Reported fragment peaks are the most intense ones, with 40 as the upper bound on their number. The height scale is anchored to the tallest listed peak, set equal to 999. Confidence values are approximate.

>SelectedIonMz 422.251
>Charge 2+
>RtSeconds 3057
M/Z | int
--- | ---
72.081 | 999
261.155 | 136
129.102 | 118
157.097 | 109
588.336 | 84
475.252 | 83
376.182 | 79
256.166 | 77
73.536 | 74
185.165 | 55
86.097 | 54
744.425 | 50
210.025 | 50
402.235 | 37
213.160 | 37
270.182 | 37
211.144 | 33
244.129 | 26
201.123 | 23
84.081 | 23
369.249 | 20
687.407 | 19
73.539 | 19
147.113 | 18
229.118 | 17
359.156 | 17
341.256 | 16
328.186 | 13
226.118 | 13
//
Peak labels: y1 = 147.113, y2 = 261.155, y3 = 376.182, y4 = 475.252, y5 = 588.336, y6 = 687.407, y7 = 744.425, b2 = 157.097, b3 = 256.166, b4 = 369.249, y2-NH3 = 244.129, y3-NH3 = 359.156, a2 = 129.102, a4 = 341.256, internal VL-CO = 185.165, internal VL = 213.160, internal GVL = 270.182, internal LVD = 328.186, imm V = 72.081, imm K-NH3 = 84.081, imm L/I = 86.097
Possible peptides:
1) VGVLVDNK (prob. 99%)
Molecular formula: C37H66N10O12
Calculated monoisotopic mass: 842.4862 Da
Share of listed intensity explained: 89%
Cleavages seen: 7 of 7
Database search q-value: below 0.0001
From protein: Vitellogenin (NEMVEDRAFT_v1g205229, A7S177)
Measured neutral mass: 842.487 Da

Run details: The sample under study is from Nematostella vectensis. The digesting enzyme was trypsin. The measurements used Q Exactive as the mass spectrometer and HCD for fragmentation.